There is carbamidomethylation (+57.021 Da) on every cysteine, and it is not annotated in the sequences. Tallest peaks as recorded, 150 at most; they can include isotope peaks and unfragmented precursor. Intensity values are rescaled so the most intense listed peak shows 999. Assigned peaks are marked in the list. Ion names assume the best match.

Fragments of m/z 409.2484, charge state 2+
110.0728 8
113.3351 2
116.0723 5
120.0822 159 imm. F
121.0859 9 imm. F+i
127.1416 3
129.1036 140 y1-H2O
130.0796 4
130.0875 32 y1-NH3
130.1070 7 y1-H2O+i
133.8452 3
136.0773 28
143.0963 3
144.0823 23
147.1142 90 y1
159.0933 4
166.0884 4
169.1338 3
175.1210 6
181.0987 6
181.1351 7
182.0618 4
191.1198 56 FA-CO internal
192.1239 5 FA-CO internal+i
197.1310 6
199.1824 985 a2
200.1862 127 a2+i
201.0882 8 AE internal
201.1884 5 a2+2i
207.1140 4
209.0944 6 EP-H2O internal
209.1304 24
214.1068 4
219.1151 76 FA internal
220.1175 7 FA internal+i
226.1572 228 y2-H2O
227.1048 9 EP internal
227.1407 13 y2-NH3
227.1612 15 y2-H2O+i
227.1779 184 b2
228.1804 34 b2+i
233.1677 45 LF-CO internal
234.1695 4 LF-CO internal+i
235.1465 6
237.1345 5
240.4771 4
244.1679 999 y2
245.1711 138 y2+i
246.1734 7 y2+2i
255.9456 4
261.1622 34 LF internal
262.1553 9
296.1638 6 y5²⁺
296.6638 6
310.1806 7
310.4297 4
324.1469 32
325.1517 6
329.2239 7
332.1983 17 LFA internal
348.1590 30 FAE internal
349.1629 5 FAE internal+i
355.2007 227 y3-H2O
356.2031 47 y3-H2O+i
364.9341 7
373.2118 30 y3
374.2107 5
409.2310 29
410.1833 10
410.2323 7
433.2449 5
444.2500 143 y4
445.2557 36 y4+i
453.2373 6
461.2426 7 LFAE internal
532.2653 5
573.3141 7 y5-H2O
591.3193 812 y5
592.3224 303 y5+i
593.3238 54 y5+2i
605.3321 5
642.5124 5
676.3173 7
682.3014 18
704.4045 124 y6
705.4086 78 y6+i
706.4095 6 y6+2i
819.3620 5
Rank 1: LLFAEPK [99%]
Calculated monoisotopic mass: 816.4745 Da
Precursor mass error: +9.4 ppm
Species: Homo sapiens

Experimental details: This sample is of Homo sapiens origin. The protease here was trypsin. The method of fragmentation was HCD.